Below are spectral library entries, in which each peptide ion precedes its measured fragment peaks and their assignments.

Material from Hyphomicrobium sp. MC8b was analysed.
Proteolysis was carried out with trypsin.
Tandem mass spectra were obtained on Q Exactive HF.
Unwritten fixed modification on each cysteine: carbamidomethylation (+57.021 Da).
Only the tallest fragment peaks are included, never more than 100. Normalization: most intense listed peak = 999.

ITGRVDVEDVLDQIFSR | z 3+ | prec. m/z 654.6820
#1 136.076 52
#2 142.123 34
#3 143.118 21
#4 147.113 11
#5 158.093 16 y1-NH3
#6 169.133 11
#7 173.128 11
#8 175.119 175 y1
#9 183.112 13
#10 185.128 13
#11 185.165 35
#12 187.108 69 VD-CO internal
#13 187.144 58 a2
#14 201.123 39 VE-CO internal
#15 214.155 14 QI-CO internal
#16 215.102 15 VD internal
#17 215.139 72 b2
#18 227.066 36
#19 229.119 45 VE internal
#20 233.164 13 IF-CO internal
#21 235.110 13 FS internal
#22 242.150 12 QI internal
#23 244.093 102 DQ internal
#24 245.124 56 y2-NH3
#25 261.160 14 IF internal
#26 262.151 70 y2
#27 298.148 13
#28 315.173 11
#29 316.677 13 y5-H2O++
#30 344.145 12 DVE internal
#31 357.176 69 LDQ internal
#32 357.220 32
#33 374.184 14
#34 391.205 15 y3-H2O
#35 392.192 54 y3-NH3
#36 409.219 208 y3
#37 493.250 55 b9++
#38 520.271 12
#39 522.305 139 y4
#40 529.275 40
#41 628.343 19
#42 632.351 38 y5-H2O
#43 633.336 101 y5-NH3
#44 642.356 168 b6
#45 650.362 302 y5
#46 741.433 67
#47 747.380 20 y6-H2O
#48 748.365 18 y6-NH3
#49 757.382 38
#50 765.389 466 y6
#51 771.368 119
#52 842.470 21 a8
#53 860.461 13 y7-H2O
#54 861.454 14 y7-NH3
#55 870.465 114 b8
#56 872.409 173
#57 878.473 236 y7
#58 900.425 13
#59 913.515 21
#60 924.977 48 y16++
#61 967.479 46 b9-H2O
#62 971.469 14
#63 977.539 40 y8
#64 985.494 999 b9
#65 1084.559 145 b10
#66 1092.570 43 y9
#67 1169.660 15
#68 1199.596 13
#69 1312.678 44 b12
#70 1440.727 18 b13
Confidence: 99%

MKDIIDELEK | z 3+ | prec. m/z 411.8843
#1 86.097 999 imm L/I
#2 102.055 104 imm E
#3 104.053 106 imm M
#4 110.072 169
#5 112.087 27
#6 120.081 319
#7 127.051 25
#8 129.102 501 y1-H2O
#9 130.065 37
#10 130.086 159 y1-NH3
#11 133.043 49
#12 136.075 93
#13 141.102 32
#14 147.113 158 y1
#15 159.092 45
#16 173.128 158
#17 175.118 213
#18 183.113 93
#19 187.108 30
#20 191.080 27
#21 201.123 112
#22 206.631 37
#23 212.571 83
#24 217.081 30
#25 217.133 33
#26 218.060 39
#27 226.118 34
#28 230.633 28
#29 244.129 32
#30 245.077 185
#31 258.144 187 y2-H2O
#32 260.142 39 b2
#33 264.663 87
#34 272.124 46
#35 276.155 99 y2
#36 322.152 27
#37 328.196 26
#38 345.224 51
#39 358.158 85 IDE internal
#40 362.111 112
#41 364.105 36
#42 365.127 42
#43 375.170 81 b3
#44 385.207 87
#45 389.239 38 y3
#46 390.102 34
#47 443.230 39
#48 458.306 86
#49 473.315 37
#50 488.250 31 b4
#51 570.371 33
#52 605.378 44
#53 633.302 88 y5
#54 662.396 80
Confidence: 99%